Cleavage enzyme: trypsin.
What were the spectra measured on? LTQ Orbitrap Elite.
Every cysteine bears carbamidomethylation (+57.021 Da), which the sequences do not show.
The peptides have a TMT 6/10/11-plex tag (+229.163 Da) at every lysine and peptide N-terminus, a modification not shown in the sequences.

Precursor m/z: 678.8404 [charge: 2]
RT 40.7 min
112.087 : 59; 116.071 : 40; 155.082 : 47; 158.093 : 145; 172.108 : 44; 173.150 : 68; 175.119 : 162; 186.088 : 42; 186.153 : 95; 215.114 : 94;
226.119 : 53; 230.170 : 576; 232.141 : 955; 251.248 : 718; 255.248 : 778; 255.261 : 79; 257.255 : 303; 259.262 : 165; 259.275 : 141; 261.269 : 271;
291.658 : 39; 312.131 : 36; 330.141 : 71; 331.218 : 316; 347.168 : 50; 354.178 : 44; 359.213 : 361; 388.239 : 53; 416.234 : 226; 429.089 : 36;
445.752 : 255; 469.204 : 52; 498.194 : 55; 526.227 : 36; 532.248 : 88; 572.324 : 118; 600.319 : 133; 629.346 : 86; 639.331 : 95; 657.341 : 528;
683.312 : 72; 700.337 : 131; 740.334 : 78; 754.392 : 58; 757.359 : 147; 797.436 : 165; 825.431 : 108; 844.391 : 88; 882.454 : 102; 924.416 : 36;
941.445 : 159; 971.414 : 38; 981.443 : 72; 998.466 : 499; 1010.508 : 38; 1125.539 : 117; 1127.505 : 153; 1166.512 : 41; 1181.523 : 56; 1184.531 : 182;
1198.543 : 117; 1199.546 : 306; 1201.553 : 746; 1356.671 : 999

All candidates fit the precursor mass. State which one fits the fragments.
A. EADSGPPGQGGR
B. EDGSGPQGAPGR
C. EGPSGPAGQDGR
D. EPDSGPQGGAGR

C, which is EGPSGPAGQDGR. The b and y ions that match come to 5 for A, 5 for B, 18 for C and 5 for D.

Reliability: confident, 99%
Assigned peaks:
y1+ +R 175.119
y2+ +G 232.141
y3+ +D 347.168
y5+ +GQ 532.248
y7+ +PA 700.337
y8+ +G 757.359
y9+ +S 844.391
y10+ +P 941.445
y11+ +G 998.466
b1+ +E 359.213
b2+ +G 416.234
b4+ +PS 600.319
b5+ +G 657.341
b6+ +P 754.392
b7+ +A 825.431
b8+ +G 882.454
b9+ +Q 1010.508
b10+ +D 1125.539
y1-NH3+ 158.093
y2-NH3+ 215.114
y3-NH3+ 330.141
y7-NH3+ 683.312
y8-NH3+ 740.334
y10-NH3+ 924.416
y11-NH3+ 981.443
b5-H2O+ 639.331
a1+ 331.218
a2+ 388.239
a4+ 572.324
a5+ 629.346
a7+ 797.436
p+ 1356.671
internal-GP 155.082
internal-GQ 186.088
internal-GPA 226.119
internal-PAGQ 354.178
internal-PAGQD 469.204
internal-PAGQDG 526.227
immonium R-NH3 112.087
intact tag 230.170